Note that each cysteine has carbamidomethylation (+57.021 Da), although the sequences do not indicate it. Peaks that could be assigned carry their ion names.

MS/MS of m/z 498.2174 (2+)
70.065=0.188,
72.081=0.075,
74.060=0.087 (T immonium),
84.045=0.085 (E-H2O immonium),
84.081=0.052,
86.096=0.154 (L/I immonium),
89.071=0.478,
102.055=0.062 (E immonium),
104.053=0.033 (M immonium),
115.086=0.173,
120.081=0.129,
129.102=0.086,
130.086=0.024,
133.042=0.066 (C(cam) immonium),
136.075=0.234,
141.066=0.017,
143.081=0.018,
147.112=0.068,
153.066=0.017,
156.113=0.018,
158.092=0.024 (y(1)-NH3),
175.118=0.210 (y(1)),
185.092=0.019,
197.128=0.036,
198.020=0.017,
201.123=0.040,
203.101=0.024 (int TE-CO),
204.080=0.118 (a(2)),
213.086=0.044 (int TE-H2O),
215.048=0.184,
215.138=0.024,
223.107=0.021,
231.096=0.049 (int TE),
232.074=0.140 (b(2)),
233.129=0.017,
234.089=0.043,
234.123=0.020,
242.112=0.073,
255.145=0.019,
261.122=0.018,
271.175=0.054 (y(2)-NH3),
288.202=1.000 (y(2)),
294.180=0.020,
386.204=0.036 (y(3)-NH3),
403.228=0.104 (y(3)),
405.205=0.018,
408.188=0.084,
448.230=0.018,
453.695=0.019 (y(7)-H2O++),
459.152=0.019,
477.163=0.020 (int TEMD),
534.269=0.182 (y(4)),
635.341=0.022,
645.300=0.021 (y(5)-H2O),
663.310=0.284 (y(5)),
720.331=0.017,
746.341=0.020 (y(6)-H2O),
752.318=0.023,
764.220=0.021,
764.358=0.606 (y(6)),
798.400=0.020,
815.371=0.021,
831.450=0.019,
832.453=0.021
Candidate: ACTEMDIR, 99%
Modifications: only the fixed ones; Molecular formula: C38H66N12O15S2; Species: Mytilus edulis; Measured neutral mass: 994.420 Da

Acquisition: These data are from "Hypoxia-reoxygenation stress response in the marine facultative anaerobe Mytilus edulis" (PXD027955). The sample was obtained from Mytilus edulis. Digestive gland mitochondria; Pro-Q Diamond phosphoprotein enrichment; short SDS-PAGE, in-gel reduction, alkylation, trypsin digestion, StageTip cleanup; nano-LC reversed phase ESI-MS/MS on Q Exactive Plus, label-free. Experimental condition: material: digestive gland mitochondria; extract: phosphoprotein enrichment; treatment: normoxic control. Digest: trypsin.